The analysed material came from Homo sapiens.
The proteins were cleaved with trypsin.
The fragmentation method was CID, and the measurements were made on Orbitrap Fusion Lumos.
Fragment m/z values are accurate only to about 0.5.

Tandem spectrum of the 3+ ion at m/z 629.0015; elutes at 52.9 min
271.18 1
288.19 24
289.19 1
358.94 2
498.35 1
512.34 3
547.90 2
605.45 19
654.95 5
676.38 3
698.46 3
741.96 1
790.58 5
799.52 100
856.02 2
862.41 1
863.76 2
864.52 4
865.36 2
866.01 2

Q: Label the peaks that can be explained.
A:
288.19 y2+ +LR
676.38 y6+
862.41 y8+ +AD
512.34 b4++
605.45 b6++ +AD
654.95 b7++ +V
698.46 b8++ +S
799.52 b10++ +SD
856.02 b11++ +L
790.58 b10-H2O++

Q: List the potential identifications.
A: [+229.1629]-K[+229.1629]FC[+57.0215]EADVSSDLR
Confidence: 0.99

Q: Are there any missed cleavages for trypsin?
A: The sequence shows 1: after K1.

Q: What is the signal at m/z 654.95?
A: The ion b7++ accounts for m/z 654.95: the first 7 residues (KFCEADV), charge 2+.

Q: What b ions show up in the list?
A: b4, b6, b7, b8, b10 and b11.

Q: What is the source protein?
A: Putative histone PARylation factor 1-like (A8MVJ9), residues 28 to 39; it is shared, with other genes numbering 1.